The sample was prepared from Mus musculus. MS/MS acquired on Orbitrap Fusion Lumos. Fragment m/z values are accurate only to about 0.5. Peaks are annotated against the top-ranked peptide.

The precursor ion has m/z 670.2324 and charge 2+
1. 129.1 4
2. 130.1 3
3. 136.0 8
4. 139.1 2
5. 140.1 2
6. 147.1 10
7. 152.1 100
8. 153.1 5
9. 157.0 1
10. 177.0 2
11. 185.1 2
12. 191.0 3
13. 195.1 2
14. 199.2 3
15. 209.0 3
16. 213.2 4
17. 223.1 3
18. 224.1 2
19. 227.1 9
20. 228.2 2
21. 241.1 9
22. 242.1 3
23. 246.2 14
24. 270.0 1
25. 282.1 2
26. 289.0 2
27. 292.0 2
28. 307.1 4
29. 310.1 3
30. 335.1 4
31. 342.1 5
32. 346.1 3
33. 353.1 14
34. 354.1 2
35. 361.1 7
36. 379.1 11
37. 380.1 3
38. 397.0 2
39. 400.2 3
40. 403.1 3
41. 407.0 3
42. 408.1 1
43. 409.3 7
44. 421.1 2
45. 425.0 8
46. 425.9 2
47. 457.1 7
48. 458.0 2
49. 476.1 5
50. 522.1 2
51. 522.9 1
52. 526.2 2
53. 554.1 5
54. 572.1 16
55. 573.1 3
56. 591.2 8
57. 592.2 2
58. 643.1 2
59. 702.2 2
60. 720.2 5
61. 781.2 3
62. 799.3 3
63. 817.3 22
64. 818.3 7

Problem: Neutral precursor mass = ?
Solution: In daltons, 1338.450, from (m/z − 1.00728) × 2.

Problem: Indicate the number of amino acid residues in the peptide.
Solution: The peptide is 11 residues long.

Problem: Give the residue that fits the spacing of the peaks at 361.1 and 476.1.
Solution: The gap amounts to 115.0; the matching residue is aspartate (D) at residue mass 115.0.

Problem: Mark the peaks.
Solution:
147.1: y1 +K
246.2: y2 +V
361.1: y3 +D
476.1: y4 +D
591.2: y5 +D
720.2: y6 +E
817.3: y7 +P
241.1: b2 +(-nh3)-QE
129.1: y1-H2O
702.2: y6-H2O
799.3: y7-H2O
223.1: b2-H2O
310.1: b3-H3PO4
425.0: b4-H3PO4
522.1: b5-H3PO4
425.9: b4-H3PO4 M+1
592.2: y5 M+1
818.3: y7 M+1

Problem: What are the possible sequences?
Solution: (-nh3)-QES(ph)DPEDDDVK (prob. 99%)

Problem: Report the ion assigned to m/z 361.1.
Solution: It is y3 at m/z 361.1: the last 3 residues (DVK), charge 1+.